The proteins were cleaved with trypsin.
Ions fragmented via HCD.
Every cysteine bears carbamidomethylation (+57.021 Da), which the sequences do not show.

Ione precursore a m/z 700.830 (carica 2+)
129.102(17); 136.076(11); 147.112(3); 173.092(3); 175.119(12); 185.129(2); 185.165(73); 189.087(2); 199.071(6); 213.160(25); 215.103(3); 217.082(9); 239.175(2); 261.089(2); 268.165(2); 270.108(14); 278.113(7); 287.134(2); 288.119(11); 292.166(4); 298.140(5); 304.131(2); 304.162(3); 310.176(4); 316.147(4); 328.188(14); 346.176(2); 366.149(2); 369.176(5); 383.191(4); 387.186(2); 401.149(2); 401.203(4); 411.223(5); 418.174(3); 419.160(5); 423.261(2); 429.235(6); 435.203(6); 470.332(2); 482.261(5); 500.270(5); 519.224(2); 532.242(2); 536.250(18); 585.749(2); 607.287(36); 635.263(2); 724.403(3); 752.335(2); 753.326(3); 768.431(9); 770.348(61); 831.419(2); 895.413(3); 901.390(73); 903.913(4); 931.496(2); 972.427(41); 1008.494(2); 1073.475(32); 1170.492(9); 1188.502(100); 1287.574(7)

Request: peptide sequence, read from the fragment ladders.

Neutral mass 1399.645 Da (precursor m/z 700.830, 2+).

y ladder (C-terminus first), start = water + proton (19.018):
y1 175.119: +156.101 = R
y2 304.162: +129.043 = possibly E
y3 435.203: +131.041 = M
y4 536.250: +101.047 = T
y5 607.287: +71.037 = A
y6 770.348: +163.061 = Y
y7 901.390: +131.042 = M
y8 972.427: +71.037 = A
y9 1073.475: +101.048 = T
y10 1188.502: +115.027 = D
y11 1287.574: +99.072 = V
Intact peptide (MH+) less the final y ion: 113.08 = L/I

b series, N-terminal end first, starting from the mass of a proton (1.007):
b2 213.160: +212.153 = a gap, perhaps L/I + V
b3 328.188: +115.028 = D
b4 429.235: +101.047 = T
b5 500.270: +71.035 = A

Reading, N- to C-terminus: LVDTAMYATM<129.043>R (unresolved stretches are given as masses). Mass does not tell L from I, so L stands for either.

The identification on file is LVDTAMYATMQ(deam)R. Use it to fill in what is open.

Gap 129.043 -> Q(deam) (129.043)
The whole peptide comes to 1399.648 Da, against 1399.645 measured.

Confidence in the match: 0.99
Matched peaks:
* 175.119 = y1+
* 304.162 = y2+
* 435.203 = y3+
* 536.250 = y4+
* 607.287 = y5+
* 770.348 = y6+
* 901.390 = y7+
* 972.427 = y8+
* 1073.475 = y9+
* 1188.502 = y10+
* 1287.574 = y11+
* 213.160 = b2+
* 328.188 = b3+
* 429.235 = b4+
* 500.270 = b5+
* 287.134 = y2-NH3+
* 418.174 = y3-NH3+
* 519.224 = y4-NH3+
* 752.335 = y6-H2O+
* 753.326 = y6-NH3+
* 1170.492 = y10-H2O+
* 585.749 = y10-H2O++
* 310.176 = b3-H2O+
* 411.223 = b4-H2O+
* 482.261 = b5-H2O+
* 185.165 = a2+
* 173.092 = int TA
* 189.087 = int DT-CO
* 199.071 = int DT-H2O
* 215.103 = int VD
* 217.082 = int DT
* 261.089 = int MQ(deam)
* 270.108 = int DTA-H2O
* 288.119 = int DTA
* 304.131 = int TAM
* 366.149 = int AMY
* 387.186 = int VDTA
* 419.160 = int DTAM
* 136.076 = Imm-Y